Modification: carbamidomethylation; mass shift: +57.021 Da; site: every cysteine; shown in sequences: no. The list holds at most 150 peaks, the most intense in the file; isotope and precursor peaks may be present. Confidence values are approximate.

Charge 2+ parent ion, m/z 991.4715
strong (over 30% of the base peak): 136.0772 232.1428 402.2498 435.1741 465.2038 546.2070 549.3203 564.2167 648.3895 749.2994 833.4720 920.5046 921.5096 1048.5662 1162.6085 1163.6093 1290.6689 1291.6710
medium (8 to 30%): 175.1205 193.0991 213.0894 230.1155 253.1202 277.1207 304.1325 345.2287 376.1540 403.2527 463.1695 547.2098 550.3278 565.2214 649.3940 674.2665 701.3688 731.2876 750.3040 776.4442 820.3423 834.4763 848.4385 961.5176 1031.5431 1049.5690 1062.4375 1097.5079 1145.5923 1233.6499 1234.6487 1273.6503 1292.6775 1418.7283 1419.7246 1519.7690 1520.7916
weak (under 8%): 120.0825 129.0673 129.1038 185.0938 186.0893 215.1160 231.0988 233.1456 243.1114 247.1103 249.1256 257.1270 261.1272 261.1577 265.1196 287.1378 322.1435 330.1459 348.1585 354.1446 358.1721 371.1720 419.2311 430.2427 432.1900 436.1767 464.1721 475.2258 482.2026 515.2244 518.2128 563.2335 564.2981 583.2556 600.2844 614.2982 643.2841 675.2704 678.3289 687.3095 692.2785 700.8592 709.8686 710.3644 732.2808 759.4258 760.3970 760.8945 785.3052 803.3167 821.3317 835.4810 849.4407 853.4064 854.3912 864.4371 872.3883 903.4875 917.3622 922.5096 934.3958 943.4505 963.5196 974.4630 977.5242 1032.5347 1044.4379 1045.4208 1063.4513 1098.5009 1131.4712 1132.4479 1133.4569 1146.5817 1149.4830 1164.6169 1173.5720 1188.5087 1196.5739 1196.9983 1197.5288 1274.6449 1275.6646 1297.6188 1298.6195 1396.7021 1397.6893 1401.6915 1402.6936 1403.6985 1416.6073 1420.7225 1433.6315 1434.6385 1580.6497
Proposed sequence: (-17.03)-QMGYTQGANQSGQVFGLGR
Confidence in the match: near certain, 99%
Molecular formula: C84H128N26O28S
Share of listed intensity explained: 80%
Cleavages seen: 15 of 18
Protein match: Calponin-2 (CNN2, Q99439)
Location: 248-266
Assigned peaks: [(1290.67, "y13"), (549.32, "y5"), (402.25, "y4"), (232.14, "y2"), (920.50, "y9"), (1162.61, "y11"), (136.08, "Y immonium"), (1291.67, "y13 13C"), (749.30, "b7"), (833.47, "y8"), (564.22, "b5"), (648.39, "y6"), (1163.61, "y11 13C"), (546.21, "b5-H2O"), (435.17, "a4"), (921.51, "y9 13C"), (1048.57, "y10"), (463.17, "b4"), (1233.65, "y12"), (550.33, "y5 13C"), (834.48, "y8 13C"), (1418.73, "y14"), (750.30, "b7 13C"), (1049.57, "y10 13C"), (1062.44, "b10"), (345.23, "y3"), (304.13, "int. GYT-H2O"), (1419.72, "y14 13C"), (674.27, "b6-H2O"), (1273.65, "y13-NH3"), (403.25, "y4 13C"), (1234.65, "y12 13C"), (565.22, "b5 13C"), (175.12, "y1"), (1145.59, "y11-NH3"), (649.39, "y6 13C"), (547.21, "b5-H2O 13C"), (230.12, "int. TQ"), (820.34, "b8"), (1519.77, "y15"), (731.29, "b7-H2O"), (776.44, "y7"), (1031.54, "y10-NH3"), (1292.68, "y13 13C2"), (1401.69, "y14-NH3"), (436.18, "a4 13C"), (287.14, "int. TQG"), (371.17, "int. QGAN"), (1274.64, "y13-NH3 13C"), (257.13, "int. QGA"), (675.27, "b6-H2O 13C"), (186.09, "int. QG"), (709.87, "y14(2+)"), (1045.42, "b10-NH3"), (1402.69, "y14-NH3 13C"), (692.28, "b6"), (215.12, "y2-NH3"), (233.15, "y2 13C"), (322.14, "int. GYT"), (1420.72, "y14 13C2"), (1433.63, "b14"), (760.89, "y15(2+) 13C"), (1164.62, "y11 13C2"), (917.36, "b9-NH3"), (243.11, "int. NQ"), (1434.64, "b14 13C"), (265.12, "int. YT"), (464.17, "b4 13C"), (922.51, "y9 13C2"), (700.86, "y14-H2O(2+)"), (732.28, "b7-NH3"), (120.08, "F immonium"), (760.40, "y15(2+)"), (247.11, "int. YT-H2O"), (1133.46, "b11-NH3 13C"), (803.32, "b8-NH3"), (1149.48, "b11"), (1132.45, "b11-NH3"), (710.36, "y14(2+) 13C"), (1044.44, "b10-H2O"), (759.43, "y7-NH3"), (1416.61, "b14-NH3"), (330.15, "int. NQS"), (1131.47, "b11-H2O"), (1403.70, "y14-NH3 13C2"), (835.48, "y8 13C2"), (129.07, "int. GA")]

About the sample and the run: Biological source: Homo sapiens. Note that fragmentation was by HCD.